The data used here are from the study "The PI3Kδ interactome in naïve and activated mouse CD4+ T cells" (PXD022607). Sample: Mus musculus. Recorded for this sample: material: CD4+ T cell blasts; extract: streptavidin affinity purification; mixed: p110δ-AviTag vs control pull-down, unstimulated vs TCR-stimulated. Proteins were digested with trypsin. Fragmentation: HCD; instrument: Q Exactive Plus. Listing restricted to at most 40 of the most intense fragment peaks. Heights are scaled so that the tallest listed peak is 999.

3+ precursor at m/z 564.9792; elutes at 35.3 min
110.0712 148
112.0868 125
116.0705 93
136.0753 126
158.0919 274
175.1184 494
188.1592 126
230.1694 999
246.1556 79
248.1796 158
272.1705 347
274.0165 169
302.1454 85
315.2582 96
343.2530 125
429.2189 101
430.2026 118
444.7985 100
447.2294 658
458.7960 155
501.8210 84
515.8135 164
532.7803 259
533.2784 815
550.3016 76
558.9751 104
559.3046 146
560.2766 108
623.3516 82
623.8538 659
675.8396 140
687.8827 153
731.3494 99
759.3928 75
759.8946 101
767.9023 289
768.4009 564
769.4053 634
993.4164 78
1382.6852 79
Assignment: [TMT6plex]-IK[TMT6plex]SENTDQSGR [99%]
Modifications: a TMT 6/10/11-plex tag on the N-terminus and a TMT 6/10/11-plex tag on K2
Monoisotopic mass: 1691.9208 Da
Matched intensity: 50%
Bond coverage: 7 of 10
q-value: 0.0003
From protein: Ubiquitin carboxyl-terminal hydrolase 8 (Usp8, Q80U87)
Precursor neutral mass: 1691.916 Da
Order not fixed by the main ion series: S3-E4, T6-D7, S9-G10
Fragment ions:
| m/z | ion |
|---|---|
| 175.1184 | y1 |
| 447.2294 | y4 |
| 993.4164 | y9 |
| 675.8396 | y10^2 |
| 343.2530 | b1 |
| 458.7960 | b4^2 |
| 515.8135 | b5^2 |
| 623.8538 | b7^2 |
| 687.8827 | b8^2 |
| 158.0919 | y1-NH3 |
| 302.1454 | y3-NH3 |
| 429.2189 | y4-H2O |
| 430.2026 | y4-NH3 |
| 315.2582 | a1 |
| 558.9751 | parent-H2O^3 |
| 559.3046 | parent-NH3^3 |
| 112.0868 | immonium R-NH3 |
| 230.1694 | cleaved tag |